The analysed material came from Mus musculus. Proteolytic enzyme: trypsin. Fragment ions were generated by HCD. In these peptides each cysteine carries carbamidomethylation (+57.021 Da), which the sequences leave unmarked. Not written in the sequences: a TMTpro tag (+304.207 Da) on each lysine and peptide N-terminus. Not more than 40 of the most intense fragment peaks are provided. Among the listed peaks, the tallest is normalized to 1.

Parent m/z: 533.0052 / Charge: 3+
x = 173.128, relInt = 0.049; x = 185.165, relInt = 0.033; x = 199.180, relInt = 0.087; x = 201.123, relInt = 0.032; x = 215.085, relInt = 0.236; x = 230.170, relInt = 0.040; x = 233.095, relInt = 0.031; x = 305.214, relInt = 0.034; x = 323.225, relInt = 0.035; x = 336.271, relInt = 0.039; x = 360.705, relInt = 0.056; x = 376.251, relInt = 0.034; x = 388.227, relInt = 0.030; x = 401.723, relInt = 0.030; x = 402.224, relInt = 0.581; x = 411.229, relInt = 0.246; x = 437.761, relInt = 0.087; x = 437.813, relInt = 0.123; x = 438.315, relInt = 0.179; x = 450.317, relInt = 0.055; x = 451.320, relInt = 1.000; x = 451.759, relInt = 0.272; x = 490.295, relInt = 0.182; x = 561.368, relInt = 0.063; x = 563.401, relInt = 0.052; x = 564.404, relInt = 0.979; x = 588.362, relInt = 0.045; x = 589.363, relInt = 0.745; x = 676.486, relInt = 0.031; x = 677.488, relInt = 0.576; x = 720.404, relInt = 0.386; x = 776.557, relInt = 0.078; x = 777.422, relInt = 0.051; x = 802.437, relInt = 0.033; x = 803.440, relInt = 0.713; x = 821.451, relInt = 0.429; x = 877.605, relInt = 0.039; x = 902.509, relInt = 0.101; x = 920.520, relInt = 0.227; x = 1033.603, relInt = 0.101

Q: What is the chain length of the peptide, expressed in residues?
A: It contains 10 residues.

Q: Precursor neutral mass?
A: From (m/z − 1.00728) × 3 we get 1595.994 Da.

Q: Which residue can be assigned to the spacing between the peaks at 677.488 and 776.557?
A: Spacing 99.069 -> valine (V), residue mass 99.068.

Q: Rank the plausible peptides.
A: AGGVMTVLIK - very strong, 99%

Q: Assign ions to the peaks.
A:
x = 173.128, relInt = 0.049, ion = int(TV-CO); x = 185.165, relInt = 0.033, ion = ?; x = 199.180, relInt = 0.087, ion = ?; x = 201.123, relInt = 0.032, ion = int(TV); x = 215.085, relInt = 0.236, ion = int(MT-H2O); x = 230.170, relInt = 0.040, ion = ?; x = 233.095, relInt = 0.031, ion = int(MT); x = 305.214, relInt = 0.034, ion = whole tag; x = 323.225, relInt = 0.035, ion = ?; x = 336.271, relInt = 0.039, ion = ?; x = 360.705, relInt = 0.056, ion = ?; x = 376.251, relInt = 0.034, ion = b1+; x = 388.227, relInt = 0.030, ion = ?; x = 401.723, relInt = 0.030, ion = ?; x = 402.224, relInt = 0.581, ion = ?; x = 411.229, relInt = 0.246, ion = ?; x = 437.761, relInt = 0.087, ion = ?; x = 437.813, relInt = 0.123, ion = ?; x = 438.315, relInt = 0.179, ion = ?; x = 450.317, relInt = 0.055, ion = ?; x = 451.320, relInt = 1.000, ion = y1+; x = 451.759, relInt = 0.272, ion = ?; x = 490.295, relInt = 0.182, ion = b3+; x = 561.368, relInt = 0.063, ion = a4+; x = 563.401, relInt = 0.052, ion = ?; x = 564.404, relInt = 0.979, ion = y2+; x = 588.362, relInt = 0.045, ion = ?; x = 589.363, relInt = 0.745, ion = b4+; x = 676.486, relInt = 0.031, ion = ?; x = 677.488, relInt = 0.576, ion = y3+; x = 720.404, relInt = 0.386, ion = b5+; x = 776.557, relInt = 0.078, ion = y4+; x = 777.422, relInt = 0.051, ion = ?; x = 802.437, relInt = 0.033, ion = ?; x = 803.440, relInt = 0.713, ion = b6-H2O+; x = 821.451, relInt = 0.429, ion = b6+; x = 877.605, relInt = 0.039, ion = y5+; x = 902.509, relInt = 0.101, ion = b7-H2O+; x = 920.520, relInt = 0.227, ion = b7+; x = 1033.603, relInt = 0.101, ion = b8+

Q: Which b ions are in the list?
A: b1, b3, b4, b5, b6, b7 and b8.

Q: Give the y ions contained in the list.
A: y1, y2, y3, y4 and y5.

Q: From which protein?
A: Heat shock 70 kDa protein 1-like (Hspa1l, P16627), residues 408 to 417 (shared; other genes: 4).

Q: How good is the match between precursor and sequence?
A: Compared with the calculated m/z (533.0049), the error amounts to +0.5 ppm.